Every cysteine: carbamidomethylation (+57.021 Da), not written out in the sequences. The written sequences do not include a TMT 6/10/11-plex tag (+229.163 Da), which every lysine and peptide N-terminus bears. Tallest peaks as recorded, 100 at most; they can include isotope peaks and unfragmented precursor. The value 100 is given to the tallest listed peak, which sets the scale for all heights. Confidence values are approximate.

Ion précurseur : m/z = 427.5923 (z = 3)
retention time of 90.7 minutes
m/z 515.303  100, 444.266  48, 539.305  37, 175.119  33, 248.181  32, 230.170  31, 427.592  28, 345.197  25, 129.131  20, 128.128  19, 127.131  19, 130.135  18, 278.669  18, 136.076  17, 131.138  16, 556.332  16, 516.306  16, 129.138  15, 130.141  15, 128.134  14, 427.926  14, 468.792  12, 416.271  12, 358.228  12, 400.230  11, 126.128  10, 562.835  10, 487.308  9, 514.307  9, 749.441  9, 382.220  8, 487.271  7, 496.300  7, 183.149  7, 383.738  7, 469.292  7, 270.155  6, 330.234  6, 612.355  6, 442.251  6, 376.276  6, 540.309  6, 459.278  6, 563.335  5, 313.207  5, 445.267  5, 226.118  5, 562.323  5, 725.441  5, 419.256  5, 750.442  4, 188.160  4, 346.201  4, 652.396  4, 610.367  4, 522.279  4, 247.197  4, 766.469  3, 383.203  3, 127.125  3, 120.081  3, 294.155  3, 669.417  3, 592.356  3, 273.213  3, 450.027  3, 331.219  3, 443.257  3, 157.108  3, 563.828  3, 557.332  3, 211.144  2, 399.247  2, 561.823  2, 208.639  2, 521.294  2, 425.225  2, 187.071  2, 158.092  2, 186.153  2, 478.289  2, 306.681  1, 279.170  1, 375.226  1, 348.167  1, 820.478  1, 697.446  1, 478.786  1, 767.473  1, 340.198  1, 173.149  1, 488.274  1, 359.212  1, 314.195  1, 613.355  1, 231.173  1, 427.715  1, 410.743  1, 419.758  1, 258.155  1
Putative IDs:
* DVAPLPQRR | 0.99
Modifications: only the fixed ones; Explained intensity: 78%; Protein match: Envoplakin (EVPL, Q92817); Residues the ladder does not order: none
Marked peaks: 126.128 is reporter ion, 127.125 is reporter ion, 127.131 is reporter ion, 128.128 is reporter ion, 128.134 is reporter ion, 129.131 is reporter ion, 129.138 is reporter ion, 130.135 is reporter ion, 130.141 is reporter ion, 131.138 is reporter ion, 157.108 is y1-H2O, 158.092 is y1-NH3, 175.119 is y1, 183.149 is PL-CO internal, 211.144 is PL internal, 226.118 is PQ internal, 230.170 is cleaved tag, 231.173 is cleaved tag+i, 270.155 is y4-NH3²⁺, 278.669 is y4²⁺, 279.170 is y4²⁺+i, 313.207 is y2-H2O, 314.195 is y2-NH3, 331.219 is y2, 345.197 is b1, 346.201 is b1+i, 375.226 is y6-NH3²⁺, 382.220 is PQR internal, 383.738 is y6²⁺, 410.743 is y7-NH3²⁺, 416.271 is a2, 419.256 is y7²⁺, 419.758 is y7²⁺+i, 427.592 is p³⁺, 427.926 is p³⁺+i, 442.251 is y3-NH3, 443.257 is y3-NH3+i, 444.266 is b2, 445.267 is b2+i, 459.278 is y3, 468.792 is y8²⁺, 469.292 is y8²⁺+i, 487.308 is a3, 515.303 is b3, 516.306 is b3+i, 539.305 is y4-NH3, 540.309 is y4-NH3+i, 556.332 is y4, 557.332 is y4+i, 592.356 is PLPQR internal, 612.355 is b4, 613.355 is b4+i, 669.417 is y5, 697.446 is a5, 725.441 is b5, 749.441 is y6-NH3, 750.442 is y6-NH3+i, 766.469 is y6, 767.473 is y6+i, 820.478 is y7-NH3

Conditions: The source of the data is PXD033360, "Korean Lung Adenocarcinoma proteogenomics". Species: Homo sapiens. Conditions of this sample: material: lung tissue; clinical group: never-smoker lung adenocarcinoma without EGFR or ALK alteration; extract: tryptic peptides, high-pH reversed-phase fraction, global proteome; fraction: 11. Cleavage enzyme: trypsin. The instrument was Q Exactive, and the fragmentation method was HCD.